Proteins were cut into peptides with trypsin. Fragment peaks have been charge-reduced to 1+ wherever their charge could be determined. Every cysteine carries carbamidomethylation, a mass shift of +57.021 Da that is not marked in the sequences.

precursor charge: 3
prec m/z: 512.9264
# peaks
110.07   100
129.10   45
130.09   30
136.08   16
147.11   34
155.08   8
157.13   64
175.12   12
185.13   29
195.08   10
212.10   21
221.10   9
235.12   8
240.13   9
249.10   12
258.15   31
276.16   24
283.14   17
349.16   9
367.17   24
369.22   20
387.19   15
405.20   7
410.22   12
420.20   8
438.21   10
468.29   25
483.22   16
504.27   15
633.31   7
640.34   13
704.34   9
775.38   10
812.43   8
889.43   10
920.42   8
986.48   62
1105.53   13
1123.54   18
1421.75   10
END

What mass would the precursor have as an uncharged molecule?
1535.757 Da; that is (m/z − 1.00728) times 3.

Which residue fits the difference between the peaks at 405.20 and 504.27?
The gap is 99.07, which matches valine (V), residue mass 99.07.

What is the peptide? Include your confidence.
LATQHPNAAEVEEK
Estimated probability: 99%

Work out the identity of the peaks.
147.11 [y1+], 276.16 [y2+], 405.20 [y3+], 504.27 [y4+], 633.31 [y5+], 704.34 [y6+], 775.38 [y7+], 889.43 [y8+], 986.48 [y9+], 1123.54 [y10+], 185.13 [b2+], 129.10 [y1-H2O+], 130.09 [y1-NH3+], 258.15 [y2-H2O+], 387.19 [y3-H2O+], 1105.53 [y10-H2O+], 157.13 [a2+], 212.10 [int PN], 235.12 [int HP], 283.14 [int PNA], 349.16 [int HPN], 367.17 [int TQH], 420.20 [int HPNA], 438.21 [int ATQH], 483.22 [int PNAAE], 110.07 [imm(H)]

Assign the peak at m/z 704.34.
You are looking at y6+ at m/z 704.34, which corresponds to the last 6 residues (AEVEEK), charge 1+.

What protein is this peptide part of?
Spectrin beta chain, non-erythrocytic 1 (LOC118278469, A0A9R0E5Y1, Spodoptera frugiperda), residues 2134 to 2147.

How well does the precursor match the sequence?
Theoretical m/z 512.9266; mass error -0.4 ppm.

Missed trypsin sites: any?
No missed sites.